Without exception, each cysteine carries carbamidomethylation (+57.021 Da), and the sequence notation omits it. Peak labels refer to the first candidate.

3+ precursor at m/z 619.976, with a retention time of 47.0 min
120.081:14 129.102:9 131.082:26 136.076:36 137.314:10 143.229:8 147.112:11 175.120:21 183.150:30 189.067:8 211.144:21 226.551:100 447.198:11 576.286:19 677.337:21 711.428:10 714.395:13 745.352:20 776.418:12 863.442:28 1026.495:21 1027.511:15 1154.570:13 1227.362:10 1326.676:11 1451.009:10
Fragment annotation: 175.120 is y(1), 576.286 is y(4), 677.337 is y(5), 776.418 is y(6), 863.442 is y(7), 1026.495 is y(8), 1154.570 is y(9), 745.352 is y(12)²⁺, 131.082 is a(2), 183.150 is int PL-CO, 211.144 is int PL, 136.076 is Imm-Y
Suggested sequence: SAPLYTAQYSVTHYTR (prob. 0.99)
Monoisotopic mass: 1856.9057 Da; Cleavages seen: 8 of 15; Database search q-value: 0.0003; Source protein: DUF1692-domain-containing protein (FOMPIDRAFT_1056111, S8DIE0); Location: 266-281; Stretches of unproven order: S1-L4, Y5-A7, H13-T15

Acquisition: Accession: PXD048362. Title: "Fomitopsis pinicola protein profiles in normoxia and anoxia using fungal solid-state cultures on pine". Origin (species): Fomitopsis pinicola. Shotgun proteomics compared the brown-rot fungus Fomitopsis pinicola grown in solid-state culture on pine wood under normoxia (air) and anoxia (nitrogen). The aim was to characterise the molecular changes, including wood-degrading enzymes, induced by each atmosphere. The sample was digested using trypsin. Instrument = Orbitrap Exploris 480.